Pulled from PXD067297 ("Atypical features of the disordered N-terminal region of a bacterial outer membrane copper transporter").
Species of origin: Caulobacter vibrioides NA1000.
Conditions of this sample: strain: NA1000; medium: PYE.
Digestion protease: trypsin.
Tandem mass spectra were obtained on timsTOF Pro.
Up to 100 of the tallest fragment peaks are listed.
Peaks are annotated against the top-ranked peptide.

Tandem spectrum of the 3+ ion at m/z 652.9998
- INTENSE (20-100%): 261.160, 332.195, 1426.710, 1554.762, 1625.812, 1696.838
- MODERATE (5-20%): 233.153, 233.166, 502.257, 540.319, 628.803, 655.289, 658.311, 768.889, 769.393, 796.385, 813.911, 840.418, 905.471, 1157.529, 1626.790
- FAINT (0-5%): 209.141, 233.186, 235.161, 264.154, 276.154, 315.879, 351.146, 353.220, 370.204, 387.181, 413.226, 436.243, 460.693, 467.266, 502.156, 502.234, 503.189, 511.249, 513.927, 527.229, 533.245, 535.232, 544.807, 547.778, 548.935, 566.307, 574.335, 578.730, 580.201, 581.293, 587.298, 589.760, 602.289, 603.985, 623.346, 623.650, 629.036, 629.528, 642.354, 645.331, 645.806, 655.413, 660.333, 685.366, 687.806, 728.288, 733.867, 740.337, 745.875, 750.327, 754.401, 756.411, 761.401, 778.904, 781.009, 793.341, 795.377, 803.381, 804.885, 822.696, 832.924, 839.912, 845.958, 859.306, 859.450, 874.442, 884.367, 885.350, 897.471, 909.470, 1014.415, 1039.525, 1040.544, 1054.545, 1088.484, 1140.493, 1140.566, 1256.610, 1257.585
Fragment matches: 233.166 -> a2, 261.160 -> b2, 276.154 -> y2, 332.195 -> b3, 535.232 -> y9-NH3++, 628.803 -> y11++, 658.311 -> y6, 768.889 -> y14-H2O++, 769.393 -> y14-H2O++ iso1, 795.377 -> y7, 804.885 -> y15-NH3++, 832.924 -> b16-NH3++, 839.912 -> y16-H2O++, 840.418 -> y16-NH3++, 905.471 -> y17++, 1140.493 -> y10-NH3, 1157.529 -> y10, 1256.610 -> y11, 1426.710 -> y13, 1554.762 -> y14, 1625.812 -> y15, 1696.838 -> y16
Peptide matches:
* FLAAQGLVAW[Trp->Kynurenin]THGNNPEK - 0.85
* none of these - 0.15
PTMs: oxidation to kynurenine on W10
Precursor error: -4.0 ppm
Intensity explained: 52%
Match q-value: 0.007
Protein match: Small ribosomal subunit protein bS16 (rpsP, B8GVS9)
Location: 75-92
Neutral mass: 1955.978 Da
Order taken from the database: G6-L7, A9-T11, G13-P16, E17-K18